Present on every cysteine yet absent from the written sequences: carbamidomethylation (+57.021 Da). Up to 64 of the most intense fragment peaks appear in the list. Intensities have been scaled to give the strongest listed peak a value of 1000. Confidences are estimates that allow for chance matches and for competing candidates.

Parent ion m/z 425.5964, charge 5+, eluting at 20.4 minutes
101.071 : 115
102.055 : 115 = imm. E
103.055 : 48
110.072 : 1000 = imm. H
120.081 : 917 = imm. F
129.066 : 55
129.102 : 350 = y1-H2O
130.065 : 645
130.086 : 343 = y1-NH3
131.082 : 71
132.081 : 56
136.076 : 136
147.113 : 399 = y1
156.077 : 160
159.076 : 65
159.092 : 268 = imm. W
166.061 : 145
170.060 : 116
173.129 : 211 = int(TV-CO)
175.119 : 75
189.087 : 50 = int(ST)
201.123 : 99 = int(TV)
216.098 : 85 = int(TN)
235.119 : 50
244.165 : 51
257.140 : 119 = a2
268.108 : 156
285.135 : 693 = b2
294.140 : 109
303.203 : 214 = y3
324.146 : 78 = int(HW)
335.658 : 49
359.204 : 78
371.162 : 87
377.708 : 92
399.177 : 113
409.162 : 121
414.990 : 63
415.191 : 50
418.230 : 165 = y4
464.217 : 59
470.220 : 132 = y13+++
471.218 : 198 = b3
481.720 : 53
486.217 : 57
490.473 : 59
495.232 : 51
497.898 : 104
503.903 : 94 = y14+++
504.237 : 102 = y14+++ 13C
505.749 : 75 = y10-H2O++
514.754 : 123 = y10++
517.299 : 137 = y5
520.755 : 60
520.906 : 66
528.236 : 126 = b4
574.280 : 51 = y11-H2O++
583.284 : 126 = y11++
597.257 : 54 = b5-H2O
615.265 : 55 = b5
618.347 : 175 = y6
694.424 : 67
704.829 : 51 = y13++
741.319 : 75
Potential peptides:
#1 FHWGSTNEHGSEHTVDGVK (0.99)
Formula: C92H130N28O31
Theoretical neutral mass: 2122.9457 Da
Error: -0.0 ppm
Explained intensity: 66%
Organism: Homo sapiens
Measured neutral mass: 2122.946 Da

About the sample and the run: Taxon: Homo sapiens. Experimental condition: material: blood plasma. Frag. method: HCD.